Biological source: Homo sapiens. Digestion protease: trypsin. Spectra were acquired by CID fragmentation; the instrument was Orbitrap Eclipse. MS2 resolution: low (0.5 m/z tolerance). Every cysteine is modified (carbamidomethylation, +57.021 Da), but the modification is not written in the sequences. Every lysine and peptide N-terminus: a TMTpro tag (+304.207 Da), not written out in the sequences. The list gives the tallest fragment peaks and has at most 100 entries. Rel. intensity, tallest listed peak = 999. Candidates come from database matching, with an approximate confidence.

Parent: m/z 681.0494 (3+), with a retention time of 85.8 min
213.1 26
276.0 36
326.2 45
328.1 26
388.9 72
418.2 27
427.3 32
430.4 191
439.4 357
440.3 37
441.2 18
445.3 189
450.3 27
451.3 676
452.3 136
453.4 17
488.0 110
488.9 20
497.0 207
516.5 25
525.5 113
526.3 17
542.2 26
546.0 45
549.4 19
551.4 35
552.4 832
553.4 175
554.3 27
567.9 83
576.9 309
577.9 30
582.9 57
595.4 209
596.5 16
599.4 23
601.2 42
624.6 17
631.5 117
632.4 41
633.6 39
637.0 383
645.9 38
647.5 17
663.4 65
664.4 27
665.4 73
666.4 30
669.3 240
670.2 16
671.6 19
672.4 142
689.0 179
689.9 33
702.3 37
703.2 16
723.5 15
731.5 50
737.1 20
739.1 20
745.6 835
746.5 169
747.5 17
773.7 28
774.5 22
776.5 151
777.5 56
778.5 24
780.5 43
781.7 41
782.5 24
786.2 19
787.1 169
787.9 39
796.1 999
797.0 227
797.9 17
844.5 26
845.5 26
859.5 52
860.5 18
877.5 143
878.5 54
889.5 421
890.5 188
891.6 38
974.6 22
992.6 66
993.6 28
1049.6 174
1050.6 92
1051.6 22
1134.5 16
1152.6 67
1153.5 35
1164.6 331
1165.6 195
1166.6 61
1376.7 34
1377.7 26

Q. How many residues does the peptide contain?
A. 12 residues.

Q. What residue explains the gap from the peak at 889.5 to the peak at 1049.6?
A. Gap of 160.1 observed, consistent with residue mass 160.0 for cysteine (C) with carbamidomethylation.

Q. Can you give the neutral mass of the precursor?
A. It is 2040.126 Da, since (m/z − 1.00728) × 3 gives that value.

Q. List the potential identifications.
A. IMNLICDPDLTK 99%

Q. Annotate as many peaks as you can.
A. b11²⁺ = 796.1, b10²⁺ = 745.6, y2 = 552.4, y1 = 451.3, b5 = 889.5, y5²⁺ = 439.4, b7 = 1164.6, y7²⁺ = 576.9, y6²⁺ = 497.0, b7+i = 1165.6, b5²⁺ = 445.3, b5+i = 890.5, b9²⁺ = 689.0, y2+i = 553.4, b6 = 1049.6, b11-H2O²⁺ = 787.1, b4 = 776.5, y5 = 877.5, y1+i = 452.3, b8²⁺ = 631.5, b6²⁺ = 525.5, b6+i = 1050.6, y7-H2O²⁺ = 567.9, y3 = 665.4, y7 = 1152.6, y6 = 992.6, b3 = 663.4, b7²⁺ = 582.9, b4+i = 777.5, y5+i = 878.5, y5-H2O = 859.5, y4 = 780.5, y7+i = 1153.5, b9 = 1376.7, y3+i = 666.4, y6+i = 993.6, b3+i = 664.4, b1 = 418.2, b9+i = 1377.7, y6-H2O = 974.6, b2 = 549.4, y5-H2O+i = 860.5

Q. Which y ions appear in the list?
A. y1, y2, y3, y4, y5, y6 and y7.

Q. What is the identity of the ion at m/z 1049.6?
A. That's b6 at m/z 1049.6, in other words the first 6 residues (IMNLIC), charge 1+.

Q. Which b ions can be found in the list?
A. b1, b2, b3, b4, b5, b6, b7, b8, b9, b10 and b11.